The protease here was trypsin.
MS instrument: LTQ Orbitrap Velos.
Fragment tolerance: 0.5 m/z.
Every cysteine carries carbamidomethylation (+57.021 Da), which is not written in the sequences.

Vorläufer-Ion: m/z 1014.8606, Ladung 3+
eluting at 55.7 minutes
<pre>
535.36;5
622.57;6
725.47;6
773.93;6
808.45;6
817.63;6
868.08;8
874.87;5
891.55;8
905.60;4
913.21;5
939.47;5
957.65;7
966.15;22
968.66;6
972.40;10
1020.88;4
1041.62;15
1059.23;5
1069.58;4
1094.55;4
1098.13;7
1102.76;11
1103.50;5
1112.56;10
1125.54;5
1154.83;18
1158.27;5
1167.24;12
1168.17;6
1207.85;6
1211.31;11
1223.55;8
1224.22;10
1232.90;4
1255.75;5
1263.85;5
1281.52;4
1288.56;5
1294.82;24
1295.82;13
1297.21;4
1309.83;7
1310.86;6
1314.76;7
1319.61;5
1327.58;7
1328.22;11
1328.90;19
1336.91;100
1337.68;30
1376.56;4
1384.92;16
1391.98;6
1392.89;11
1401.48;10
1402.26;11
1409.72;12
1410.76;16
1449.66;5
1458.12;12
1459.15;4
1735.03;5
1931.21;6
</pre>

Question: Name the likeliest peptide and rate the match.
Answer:
1. KIEPELESDAPVTSHDSSTNGLISFIKK: high, 99%

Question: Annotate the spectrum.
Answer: {"535.36": "y4+", "622.57": "y5+", "773.93": "y14++", "868.08": "y16++", "874.87": "b16++", "891.55": "y25+++", "905.60": "y8+", "966.15": "y18++", "972.40": "y27+++", "1041.62": "b9+", "1059.23": "y20++", "1069.58": "b20++", "1094.55": "b10-H2O+", "1098.13": "b21++", "1102.76": "y21++ or y10-H2O+", "1112.56": "b10+", "1154.83": "b22++", "1158.27": "y22-H2O++", "1167.24": "y22++", "1207.85": "y11+", "1211.31": "b23++", "1223.55": "y23++", "1294.82": "y12+", "1295.82": "y12+ M+1", "1336.91": "y25++", "1384.92": "b26++", "1401.48": "y26++", "1409.72": "y13+ or b13+", "1458.12": "y27++", "1735.03": "y16+", "1931.21": "y18+"}

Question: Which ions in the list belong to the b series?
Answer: b9, b10, b16, b20, b21, b22, b23 and b26.

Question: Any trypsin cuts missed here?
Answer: 2, namely after K1 and K27.

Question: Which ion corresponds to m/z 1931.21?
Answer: What appears at m/z 1931.21 is y18+, namely the last 18 residues (PVTSHDSSTNGLISFIKK), charge 1+.